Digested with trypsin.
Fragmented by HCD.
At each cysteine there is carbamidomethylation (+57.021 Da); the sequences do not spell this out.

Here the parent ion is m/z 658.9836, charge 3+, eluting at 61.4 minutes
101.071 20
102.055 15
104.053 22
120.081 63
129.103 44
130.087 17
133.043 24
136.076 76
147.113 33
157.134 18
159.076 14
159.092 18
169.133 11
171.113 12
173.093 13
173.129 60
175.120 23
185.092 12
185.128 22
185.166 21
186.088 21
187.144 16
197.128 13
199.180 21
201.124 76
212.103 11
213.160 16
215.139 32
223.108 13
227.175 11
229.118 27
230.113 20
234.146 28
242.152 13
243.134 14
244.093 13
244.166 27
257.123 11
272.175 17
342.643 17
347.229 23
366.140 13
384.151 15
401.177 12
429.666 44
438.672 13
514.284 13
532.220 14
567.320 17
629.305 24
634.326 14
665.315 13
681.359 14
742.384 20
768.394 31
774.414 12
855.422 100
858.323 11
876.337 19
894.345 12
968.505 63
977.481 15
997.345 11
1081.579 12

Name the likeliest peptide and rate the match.
QGASGMCTTLISSNGYLSK
Estimated probability: 99%

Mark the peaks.
a1 = 101.071, immonium M = 104.053, y1-H2O = 129.103, y1-NH3 = 130.087, immonium C(cam) = 133.043, immonium Y = 136.076, y1 = 147.113, b2 = 186.088, y2 = 234.146, b3 = 257.123, y3 = 347.229, b5-NH3 = 384.151, b5 = 401.177, b6 = 532.220, y5 = 567.320, y6 = 681.359, y7 = 768.394, y8 = 855.422, b9-H2O = 876.337, b9 = 894.345, y9 = 968.505, y10 = 1081.579

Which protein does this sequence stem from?
Polymeric immunoglobulin receptor (Pigr, O70570, Mus musculus), residues 58 to 76.

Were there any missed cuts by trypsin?
No.

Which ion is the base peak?
m/z 855.422 is identified as y8, representing the last 8 residues (SSNGYLSK), charge 1+.